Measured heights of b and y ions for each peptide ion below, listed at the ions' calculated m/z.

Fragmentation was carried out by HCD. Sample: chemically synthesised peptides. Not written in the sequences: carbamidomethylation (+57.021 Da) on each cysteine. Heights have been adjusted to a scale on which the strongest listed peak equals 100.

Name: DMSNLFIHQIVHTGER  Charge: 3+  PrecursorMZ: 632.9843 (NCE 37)
1189.64: 30 "y10"
1076.56: 90 "y9"
939.50: 100 "y8"
811.44: 79 "y7"
725.40: 12 "y12(2+)"
698.36: 69 "y6"
668.86: 18 "y11(2+)"
599.29: 87 "y5"
538.78: 71 "y9(2+)"
462.23: 58 "y4"
361.18: 15 "y3"
247.07: 38 "b2"
175.12: 87 "y1"

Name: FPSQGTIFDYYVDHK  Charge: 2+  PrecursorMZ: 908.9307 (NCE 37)
1572.73: 8 "y13"
1357.64: 17 "y11"
1300.62: 8 "y10"
1199.57: 14 "y9"
1086.49: 30 "y8"
993.47: 4 "b9"
939.42: 18 "y7"
824.39: 35 "y6"
731.37: 5 "b7"
661.33: 34 "y5"
517.24: 3 "b5"
498.27: 23 "y4"
460.22: 9 "b4"
399.20: 37 "y3"
332.16: 14 "b3"
284.17: 100 "y2"
245.13: 33 "b2"
147.11: 18 "y1"

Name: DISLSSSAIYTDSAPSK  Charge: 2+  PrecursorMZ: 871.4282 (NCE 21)
1513.74: 17 "y15"
1426.71: 9 "y14"
1411.66: 11 "b14"
1340.62: 4 "b13"
1313.62: 87 "y13"
1253.59: 4 "b12"
1226.59: 56 "y12"
1139.56: 43 "y11"
1138.56: 5 "b11"
1052.53: 43 "y10"
1037.52: 11 "b10"
981.49: 65 "y9"
874.45: 29 "b9"
868.40: 100 "y8"
761.37: 23 "b8"
757.37: 30 "y15(2+)"
713.86: 11 "y14(2+)"
705.34: 34 "y7"
690.33: 6 "b7"
657.31: 6 "y13(2+)"
604.29: 17 "y6"
603.30: 6 "b6"
516.27: 24 "b5"
489.27: 9 "y5"
429.23: 16 "b4"
402.23: 15 "y4"
331.20: 74 "y3"
316.15: 27 "b3"
234.14: 3 "y2"
229.12: 19 "b2"
147.11: 3 "y1"

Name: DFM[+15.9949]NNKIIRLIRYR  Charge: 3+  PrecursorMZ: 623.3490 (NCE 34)
803.47: 19 "y12(2+)"
729.95: 69 "y11(2+)"
672.93: 23 "y10(2+)"
615.91: 21 "y9(2+)"
551.86: 27 "y8(2+)"
495.32: 12 "y7(2+)"
438.78: 6 "y6(2+)"
410.14: 10 "b3"
338.18: 10 "y2"
263.10: 46 "b2"
175.12: 100 "y1"

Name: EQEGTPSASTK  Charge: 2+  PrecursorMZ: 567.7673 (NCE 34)
877.43: 34 "y9"
748.38: 28 "y8"
691.36: 5 "y7"
590.31: 100 "y6"
493.26: 6 "y5"
335.19: 7 "y3"
258.11: 7 "b2"
248.16: 5 "y2"
147.11: 14 "y1"

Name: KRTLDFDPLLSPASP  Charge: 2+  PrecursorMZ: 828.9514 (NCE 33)
1454.80: 2 "b13"
1286.71: 27 "b11"
1199.68: 28 "b10"
1086.59: 18 "b9"
973.51: 3 "b8"
876.46: 100 "b7"
781.45: 3 "y8"
771.42: 10 "b14(2+)"
761.43: 5 "b6"
727.90: 6 "b13(2+)"
692.39: 5 "b12(2+)"
684.39: 2 "y7"
643.86: 14 "b11(2+)"
614.36: 22 "b5"
600.34: 16 "b10(2+)"
571.31: 2 "y6"
543.80: 20 "b9(2+)"
499.34: 2 "b4"
487.26: 9 "b8(2+)"
458.22: 14 "y5"
438.73: 5 "b7(2+)"
386.25: 1 "b3"
371.19: 42 "y4"
285.20: 1 "b2"
274.14: 5 "y3"
203.10: 57 "y2"
116.07: 32 "y1"

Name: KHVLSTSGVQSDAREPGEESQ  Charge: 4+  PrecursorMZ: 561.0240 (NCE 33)
1204.51: 1 "y11"
1004.49: 6 "b19(2+)"
939.97: 13 "b18(2+)"
909.52: 16 "b9"
875.45: 6 "b17(2+)"
810.45: 24 "b8"
798.41: 7 "b15(2+)"
753.43: 4 "b7"
733.89: 3 "b14(2+)"
666.39: 3 "b6"
655.84: 1 "b13(2+)"
620.32: 2 "b12(2+)"
565.35: 5 "b5"
562.81: 2 "b11(2+)"
559.24: 4 "y10(2+)"
532.61: 1 "b15(3+)"
519.29: 8 "b10(2+)"
478.31: 10 "b4"
455.26: 14 "b9(2+)"
405.73: 10 "b8(2+)"
377.22: 1 "b7(2+)"
365.23: 10 "b3"
363.15: 1 "y3"
283.18: 1 "b5(2+)"
266.16: 9 "b2"
234.11: 44 "y2"
147.08: 100 "y1"

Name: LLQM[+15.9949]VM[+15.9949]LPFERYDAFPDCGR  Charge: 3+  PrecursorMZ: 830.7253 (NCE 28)
1132.50: 28 "y18(2+)"
1068.47: 42 "y17(2+)"
994.95: 49 "y16(2+)"
945.42: 67 "y15(2+)"
871.90: 33 "y14(2+)"
815.36: 100 "y13(2+)"
777.40: 12 "b12(2+)"
748.37: 12 "b6"
604.25: 22 "y5"
502.27: 13 "b4"
392.17: 22 "y3"
355.23: 21 "b3"
227.18: 21 "b2"
175.12: 11 "y1"

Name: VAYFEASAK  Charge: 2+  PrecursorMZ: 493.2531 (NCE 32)
886.43: 58 "y8"
815.39: 100 "y7"
652.33: 72 "y6"
505.26: 42 "y5"
408.20: 7 "y7(2+)"
376.22: 24 "y4"
334.18: 6 "b3"
305.18: 20 "y3"
218.15: 7 "y2"
171.11: 52 "b2"
147.11: 19 "y1"

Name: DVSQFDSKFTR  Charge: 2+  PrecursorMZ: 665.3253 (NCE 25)
1155.53: 1 "b10"
1115.55: 29 "y9"
1054.48: 2 "b9"
1028.52: 12 "y8"
900.46: 44 "y7"
779.32: 1 "b7"
753.39: 27 "y6"
692.29: 2 "b6"
638.36: 18 "y5"
607.81: 22 "y10(2+)"
578.27: 1 "b10(2+)"
577.26: 4 "b5"
558.28: 100 "y9(2+)"
551.33: 3 "y4"
514.76: 11 "y8(2+)"
450.73: 5 "y7(2+)"
430.19: 4 "b4"
423.24: 8 "y3"
302.13: 6 "b3"
276.17: 4 "y2"
215.10: 23 "b2"
175.12: 6 "y1"

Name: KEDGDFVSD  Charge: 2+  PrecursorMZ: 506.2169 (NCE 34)
878.39: 2 "b8"
791.36: 24 "b7"
692.29: 41 "b6"
545.22: 16 "b5"
439.70: 3 "b8(2+)"
430.19: 2 "b4"
373.17: 5 "b3"
258.14: 8 "b2"
221.08: 100 "y2"
134.04: 44 "y1"

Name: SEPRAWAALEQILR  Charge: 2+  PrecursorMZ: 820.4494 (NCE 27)
1465.78: 2 "b13"
1352.70: 1 "b12"
1239.61: 1 "b11"
1170.66: 2 "y10"
1111.55: 3 "b10"
1099.63: 1 "y9"
982.51: 1 "b9"
913.55: 1 "y8"
869.43: 1 "b8"
842.51: 1 "y7"
771.47: 1 "y6"
727.35: 1 "b6"
712.41: 100 "y12(2+)"
676.85: 1 "b12(2+)"
658.39: 1 "y5"
620.31: 1 "b11(2+)"
556.28: 1 "b10(2+)"
541.27: 1 "b5"
529.35: 3 "y4"
470.24: 1 "b4"
288.20: 1 "y2"
217.08: 1 "b2"
175.12: 4 "y1"

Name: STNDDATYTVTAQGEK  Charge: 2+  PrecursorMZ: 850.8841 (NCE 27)
1512.68: 13 "y14"
1398.64: 25 "y13"
1283.61: 23 "y12"
1168.58: 44 "y11"
1097.55: 100 "y10"
996.50: 89 "y9"
833.44: 70 "y8"
732.39: 32 "y7"
705.27: 9 "b7"
633.32: 59 "y6"
604.22: 11 "b6"
533.18: 11 "b5"
532.27: 22 "y5"
461.24: 16 "y4"
418.16: 13 "b4"
333.18: 24 "y3"
189.09: 13 "b2"
147.11: 5 "y1"

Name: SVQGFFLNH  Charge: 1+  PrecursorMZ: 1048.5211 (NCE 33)
734.36: 56 "y6"
530.27: 65 "y4"
519.26: 46 "b5"
383.20: 60 "y3"
372.19: 35 "b4"
270.12: 100 "y2"
156.08: 92 "y1"